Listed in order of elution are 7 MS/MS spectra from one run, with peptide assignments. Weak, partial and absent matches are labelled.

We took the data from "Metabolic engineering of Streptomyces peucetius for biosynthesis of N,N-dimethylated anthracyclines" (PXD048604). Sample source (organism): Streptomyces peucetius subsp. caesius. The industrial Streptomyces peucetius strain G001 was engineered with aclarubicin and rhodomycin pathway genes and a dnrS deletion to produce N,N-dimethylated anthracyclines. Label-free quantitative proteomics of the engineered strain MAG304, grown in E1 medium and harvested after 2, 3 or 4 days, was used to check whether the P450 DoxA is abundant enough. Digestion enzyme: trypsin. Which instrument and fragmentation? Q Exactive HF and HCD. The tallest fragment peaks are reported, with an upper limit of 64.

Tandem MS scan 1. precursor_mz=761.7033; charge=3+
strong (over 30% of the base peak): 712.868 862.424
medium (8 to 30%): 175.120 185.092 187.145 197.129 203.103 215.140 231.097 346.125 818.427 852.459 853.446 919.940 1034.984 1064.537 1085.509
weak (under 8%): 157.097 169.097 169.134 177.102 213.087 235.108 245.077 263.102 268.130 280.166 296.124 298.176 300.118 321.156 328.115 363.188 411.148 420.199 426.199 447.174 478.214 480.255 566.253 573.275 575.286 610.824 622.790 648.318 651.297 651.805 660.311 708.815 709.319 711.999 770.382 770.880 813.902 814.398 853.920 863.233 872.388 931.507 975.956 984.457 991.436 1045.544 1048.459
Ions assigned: 175.120 = y1, 480.255 = y4, 852.459 = y8, 1064.537 = y10, 610.824 = y11²⁺, 712.868 = y13²⁺, 770.382 = y14²⁺, 813.902 = y15²⁺, 862.424 = y16²⁺, 919.940 = y17²⁺, 984.457 = y18²⁺, 1034.984 = y19²⁺, 1085.509 = y20²⁺, 215.140 = b2, 321.156 = y2-NH3, 853.920 = y16-NH3²⁺, 975.956 = y18-NH3²⁺, 197.129 = b2-H2O, 298.176 = b3-H2O, 187.145 = a2, 157.097 = PS-CO internal, 185.092 = PS internal, 203.103 = TT internal, 213.087 = DP internal, 231.097 = TE internal, 235.108 = AY internal, 245.077 = ED internal, 300.118 = DPS internal, 328.115 = TED-H2O internal, 346.125 = TED internal, 447.174 = TTED internal, 660.311 = PSN(deam)GFR internal, 770.880 = y14²⁺ isotope, 814.398 = y15²⁺ isotope
Peptide candidates: {"ITTEDPSN(deam)GFRPDTGTIAAYR": "very high"}
Calculated monoisotopic mass: 2282.0815 Da

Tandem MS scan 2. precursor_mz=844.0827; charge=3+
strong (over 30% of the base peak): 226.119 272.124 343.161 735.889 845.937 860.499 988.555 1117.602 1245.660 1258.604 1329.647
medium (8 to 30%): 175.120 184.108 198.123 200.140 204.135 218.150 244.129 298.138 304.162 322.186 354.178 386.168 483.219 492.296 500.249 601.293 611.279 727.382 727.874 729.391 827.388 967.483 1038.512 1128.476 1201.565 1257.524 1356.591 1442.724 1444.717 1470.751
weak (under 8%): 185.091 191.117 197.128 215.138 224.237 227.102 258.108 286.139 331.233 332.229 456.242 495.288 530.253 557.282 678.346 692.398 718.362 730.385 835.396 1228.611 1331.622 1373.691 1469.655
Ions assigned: 204.135 = y2, 332.229 = y3, 495.288 = y4, 967.483 = y8, 1038.512 = y9, 1201.565 = y10, 601.293 = y10²⁺, 1258.604 = y11, 1442.724 = y13, 272.124 = b2, 343.161 = b3, 456.242 = b4, 557.282 = b5, 1329.647 = b13, 244.129 = a2, 386.168 = QEQ internal
Peptide candidates: {"(cam)-VDALTTDDSILAGYASQEQYKGK": "moderate"}

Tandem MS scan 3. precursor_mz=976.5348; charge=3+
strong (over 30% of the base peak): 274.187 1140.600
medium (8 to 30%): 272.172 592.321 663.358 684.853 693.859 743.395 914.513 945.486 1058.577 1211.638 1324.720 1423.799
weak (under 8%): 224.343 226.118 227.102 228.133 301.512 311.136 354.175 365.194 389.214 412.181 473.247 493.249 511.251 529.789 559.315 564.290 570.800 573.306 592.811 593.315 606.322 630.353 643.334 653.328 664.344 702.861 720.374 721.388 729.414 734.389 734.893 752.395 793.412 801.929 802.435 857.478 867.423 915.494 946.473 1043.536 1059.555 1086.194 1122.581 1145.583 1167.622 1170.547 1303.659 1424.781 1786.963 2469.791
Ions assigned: 274.187 = y2, 389.214 = y3, 559.315 = y5, 630.353 = y6, 729.414 = y7, 857.478 = y9, 914.513 = y10, 1043.536 = y11, 1140.600 = y12, 570.800 = y12²⁺, 1211.638 = y13, 606.322 = y13²⁺, 1324.720 = y14, 1423.799 = y15, 365.194 = b4, 493.249 = b5, 592.321 = b6, 663.358 = b7, 720.374 = b8, 945.486 = b11, 473.247 = b11²⁺, 1058.577 = b12, 529.789 = b12²⁺, 573.306 = b13²⁺, 1303.659 = b15, 702.861 = b16²⁺, 752.395 = b17²⁺, 801.929 = b18²⁺, 1786.963 = b20, 1122.581 = y12-H2O, 592.811 = b14-H2O²⁺, 593.315 = b14-NH3²⁺, 643.334 = b15-H2O²⁺, 693.859 = b16-H2O²⁺, 743.395 = b17-H2O²⁺, 793.412 = b18-NH3²⁺, 226.118 = AGP internal, 227.102 = PE internal, 228.133 = QV internal, 412.181 = PEGGA internal, 511.251 = PEGGAV internal, 802.435 = b18²⁺ isotope
Peptide candidates: {"VGHAQVAGPGALSGTTVVLAPEGGAVAAVDVR via the M+1 peak": "very high"}
Calculated monoisotopic mass: 2925.5672 Da

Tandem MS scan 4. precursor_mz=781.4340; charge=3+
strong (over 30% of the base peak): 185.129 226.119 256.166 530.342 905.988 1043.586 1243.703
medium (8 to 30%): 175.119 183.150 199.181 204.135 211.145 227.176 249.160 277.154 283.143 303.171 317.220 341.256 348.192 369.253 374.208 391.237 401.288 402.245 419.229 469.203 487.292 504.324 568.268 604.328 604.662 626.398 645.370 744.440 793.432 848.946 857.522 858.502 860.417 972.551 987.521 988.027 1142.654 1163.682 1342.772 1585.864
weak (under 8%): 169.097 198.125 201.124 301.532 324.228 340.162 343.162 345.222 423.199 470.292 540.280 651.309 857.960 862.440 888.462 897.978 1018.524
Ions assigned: 175.119 = y1, 345.222 = y3, 402.245 = y4, 645.370 = y6, 744.440 = y7, 857.522 = y8, 972.551 = y9, 1043.586 = y10, 1142.654 = y11, 1243.703 = y12, 1342.772 = y13, 1585.864 = y16, 793.432 = y16²⁺, 905.988 = y18²⁺, 987.521 = y19²⁺, 185.129 = b2, 256.166 = b3, 369.253 = b4, 848.946 = y17-NH3²⁺, 341.256 = a4, 198.125 = PQ-CO internal, 201.124 = VT internal, 226.119 = PQ internal, 249.160 = LY-CO internal, 277.154 = LY internal, 283.143 = PQG internal, 340.162 = PQGG internal, 343.162 = GGEV internal, 348.192 = ALY internal, 374.208 = LYP internal, 419.229 = AALY internal, 469.203 = PQGGE internal, 988.027 = y19²⁺ isotope
Peptide candidates: {"LAALYPQGGEVTVADLVGK(cm)GAVR": "moderate"}

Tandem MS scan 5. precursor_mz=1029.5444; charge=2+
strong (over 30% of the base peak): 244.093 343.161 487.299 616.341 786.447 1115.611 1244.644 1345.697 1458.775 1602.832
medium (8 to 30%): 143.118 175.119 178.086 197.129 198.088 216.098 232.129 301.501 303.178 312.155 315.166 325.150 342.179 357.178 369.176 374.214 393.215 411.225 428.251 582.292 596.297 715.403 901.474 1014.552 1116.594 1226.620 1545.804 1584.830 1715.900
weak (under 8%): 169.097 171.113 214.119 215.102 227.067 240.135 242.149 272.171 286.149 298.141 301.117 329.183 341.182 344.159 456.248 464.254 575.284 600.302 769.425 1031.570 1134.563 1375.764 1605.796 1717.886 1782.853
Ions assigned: 175.119 = y1, 303.178 = y2, 374.214 = y3, 487.299 = y4, 616.341 = y5, 715.403 = y6, 786.447 = y7, 901.474 = y8, 1014.552 = y9, 1115.611 = y10, 1244.644 = y11, 1345.697 = y12, 1458.775 = y13, 1545.804 = y14, 1602.832 = y15, 1715.900 = y16, 215.102 = b2, 343.161 = b3, 456.248 = b4, 600.302 = b6, 286.149 = y2-NH3, 769.425 = y7-NH3, 1226.620 = y11-H2O, 1584.830 = y15-H2O, 325.150 = b3-H2O, 582.292 = b6-H2O, 315.166 = a3, 428.251 = a4, 143.118 = IG-CO internal, 171.113 = IG internal, 216.098 = N(deam)Q-CO internal, 242.149 = QI internal, 244.093 = N(deam)Q internal, 357.178 = N(deam)QI internal
Peptide candidates: {"VN(deam)QIGSLTETLDAVELAQR": "high"}
Calculated monoisotopic mass: 2057.0641 Da

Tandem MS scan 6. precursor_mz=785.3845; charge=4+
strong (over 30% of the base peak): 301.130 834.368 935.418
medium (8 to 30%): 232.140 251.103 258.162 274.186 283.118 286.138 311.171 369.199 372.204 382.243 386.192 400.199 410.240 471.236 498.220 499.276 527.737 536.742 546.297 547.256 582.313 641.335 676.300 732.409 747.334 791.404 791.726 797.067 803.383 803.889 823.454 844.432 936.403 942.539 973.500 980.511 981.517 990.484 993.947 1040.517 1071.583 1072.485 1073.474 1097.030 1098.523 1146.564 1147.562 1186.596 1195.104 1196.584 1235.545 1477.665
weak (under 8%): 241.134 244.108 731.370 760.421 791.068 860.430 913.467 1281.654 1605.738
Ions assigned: 232.140 = y2, 547.256 = y5, 676.300 = y6, 747.334 = y7, 834.368 = y8, 935.418 = y9, 1072.485 = y10, 536.742 = y10²⁺, 1235.545 = y11, 1477.665 = y13, 1605.738 = y14, 803.383 = y14²⁺, 990.484 = y17²⁺, 1097.030 = y19²⁺, 1146.564 = y20²⁺, 1195.104 = y21²⁺, 797.067 = y21³⁺, 301.130 = b3, 400.199 = b4, 471.236 = b5, 527.737 = y10-H2O²⁺, 1186.596 = y21-NH3²⁺, 283.118 = b3-H2O, 372.204 = a4, 244.108 = GW internal, 286.138 = VAD internal, 311.171 = PVN internal, 410.240 = PVNV internal, 803.889 = y14²⁺ isotope
Peptide candidates: {"GGWVADYPVNVNFIKELYHTSAESNNGR via the M+1 peak": "very high"}
Calculated monoisotopic mass: 3136.5003 Da

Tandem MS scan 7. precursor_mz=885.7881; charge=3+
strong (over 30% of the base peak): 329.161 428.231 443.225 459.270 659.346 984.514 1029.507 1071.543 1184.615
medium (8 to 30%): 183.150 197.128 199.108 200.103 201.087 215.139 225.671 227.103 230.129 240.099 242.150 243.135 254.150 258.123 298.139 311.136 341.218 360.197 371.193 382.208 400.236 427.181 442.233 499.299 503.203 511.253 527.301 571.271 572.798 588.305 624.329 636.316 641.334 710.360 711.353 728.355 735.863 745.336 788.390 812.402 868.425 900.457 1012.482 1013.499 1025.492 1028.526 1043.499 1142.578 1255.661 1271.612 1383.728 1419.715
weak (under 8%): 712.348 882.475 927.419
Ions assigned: 360.197 = y4, 459.270 = y5, 588.305 = y6, 659.346 = y7, 788.390 = y8, 443.225 = y9²⁺, 984.514 = y10, 1071.543 = y11, 1184.615 = y12, 1255.661 = y13, 1383.728 = y14, 258.123 = b2, 329.161 = b3, 428.231 = b4, 527.301 = b5, 641.334 = b6, 900.457 = b9, 1029.507 = b10, 1142.578 = b11, 1271.612 = b12, 442.233 = y5-NH3, 868.425 = y9-NH3, 710.360 = b7-H2O, 711.353 = b7-NH3, 812.402 = b8-NH3, 1012.482 = b10-NH3, 230.129 = a2, 400.236 = a4, 499.299 = a5, 197.128 = VP internal, 199.108 = PE-CO internal, 200.103 = QA internal, 201.087 = AE internal, 215.139 = EL-CO internal, 227.103 = PE internal, 242.150 = AAV internal, 243.135 = EL internal, 298.139 = PEA internal, 341.218 = AAVV internal, 371.193 = LEQ internal, 427.181 = PEAE internal
Peptide candidates: {"WAAVVNSTAELEQALSVPEAEVGAGR via the M+1 peak": "very high"}
Calculated monoisotopic mass: 2653.3348 Da